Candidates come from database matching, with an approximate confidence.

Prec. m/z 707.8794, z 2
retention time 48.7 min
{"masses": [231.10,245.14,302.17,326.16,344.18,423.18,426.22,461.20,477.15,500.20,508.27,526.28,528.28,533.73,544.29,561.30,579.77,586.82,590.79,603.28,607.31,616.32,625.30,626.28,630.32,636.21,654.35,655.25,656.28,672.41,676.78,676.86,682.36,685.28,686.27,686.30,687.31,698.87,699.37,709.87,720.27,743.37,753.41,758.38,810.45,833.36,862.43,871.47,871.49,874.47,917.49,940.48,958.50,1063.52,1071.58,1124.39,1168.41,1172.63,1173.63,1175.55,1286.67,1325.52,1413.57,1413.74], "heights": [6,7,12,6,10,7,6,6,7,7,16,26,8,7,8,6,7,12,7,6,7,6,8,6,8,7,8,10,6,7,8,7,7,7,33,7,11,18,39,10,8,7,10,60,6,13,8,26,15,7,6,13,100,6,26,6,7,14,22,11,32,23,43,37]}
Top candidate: LETLSLNNNQLR
P(correct): 0.90
Modified residues: none
Chemical formula: C59H103N19O21
Calculated monoisotopic mass: 1413.7576 Da
Mass error: -9.4 ppm
Share of listed intensity explained: 42%
Bonds covered: 5 of 11
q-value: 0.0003
Precursor neutral mass: 1413.744 Da
Order not shown by the fragments: L1-E2, N7-R12
Explained peaks: y6 at 758.38, y7 at 871.47, y8 at 958.50, y9 at 1071.58, y10 at 1172.63, y10^2 at 586.82, b3 at 344.18, b5 at 544.29, y8-18 at 940.48, b3-18 at 326.16, b5-18 at 526.28, b7-18 at 753.41, precursor-18^2 at 698.87, precursor-17^2 at 699.37, internal TLS at 302.17

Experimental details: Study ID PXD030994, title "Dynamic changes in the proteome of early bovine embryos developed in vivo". Sample from Bos taurus. The sample: strain: Holstein (donor dams); material: pooled embryos; setting: developed in vivo; time: blastocyst. Proteins were cut into peptides with trypsin. Recorded on timsTOF Pro.